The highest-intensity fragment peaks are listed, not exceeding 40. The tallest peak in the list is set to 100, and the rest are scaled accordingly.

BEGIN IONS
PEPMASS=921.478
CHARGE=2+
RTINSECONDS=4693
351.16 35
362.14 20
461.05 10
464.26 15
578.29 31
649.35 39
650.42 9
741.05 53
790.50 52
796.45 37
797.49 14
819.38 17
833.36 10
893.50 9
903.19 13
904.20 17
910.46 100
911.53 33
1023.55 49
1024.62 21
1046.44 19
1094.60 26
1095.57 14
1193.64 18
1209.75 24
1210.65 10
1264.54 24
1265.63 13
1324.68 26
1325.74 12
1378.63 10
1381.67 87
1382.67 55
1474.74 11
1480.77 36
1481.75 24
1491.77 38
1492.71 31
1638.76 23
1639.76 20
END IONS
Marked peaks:
* 910.46 = y8+
* 1381.67 = y13+
* 1382.67 = y13+ iso1
* 741.05 = y14++
* 790.50 = y15++
* 1023.55 = y9+
* 649.35 = y6+
* 1491.77 = b14+
* 796.45 = y7+
* 1480.77 = y14+
* 351.16 = y3+
* 911.53 = y8+ iso1
* 578.29 = y5+
* 1492.71 = b14+ iso1
* 1094.60 = y10+
* 1324.68 = y12+
* 1264.54 = b12+
* 1481.75 = y14+ iso1
* 1209.75 = y11+
* 1638.76 = b15+
* 1024.62 = y9+ iso1
* 1639.76 = b15+ iso1
* 362.14 = b3+
* 1046.44 = b10+
* 1193.64 = b11+
* 819.38 = b8+
* 464.26 = y4+
* 797.49 = y7+ iso1
* 1095.57 = y10+ iso1
* 1265.63 = b12+ iso1
* 1325.74 = y12+ iso1
* 1474.74 = b14-NH3+
* 1378.63 = b13+
* 1210.65 = y11+ iso1
* 650.42 = y6+ iso1
* 893.50 = y8-NH3+
Candidate peptides:
#1 VYVVGDDALNFANIFGK, probability 0.99
Elemental formula: C86H128N20O25
Monoisotopic mass: 1840.9359 Da
Protein match: Volactin (volA, D4GU28)
Location: 58-74
Residues whose order the peaks leave open: V1-Y2, G16-K17

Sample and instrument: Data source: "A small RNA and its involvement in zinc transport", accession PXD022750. The origin of the sample is Haloferax volcanii. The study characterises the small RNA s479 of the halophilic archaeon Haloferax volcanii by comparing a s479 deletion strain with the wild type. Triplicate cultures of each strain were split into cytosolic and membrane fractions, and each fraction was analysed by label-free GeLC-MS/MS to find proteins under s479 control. Sample details: strain: H66; genotype: wild type; material: cells; extract: cytosolic fraction; medium: Hv-Ca medium with uracil; time: exponential phase (OD650 0.6-0.74). Digested with trypsin. The peptide ions were fragmented by CID; the mass spectrometer was LTQ Orbitrap Velos. Fragment m/z values are accurate only to about 0.5.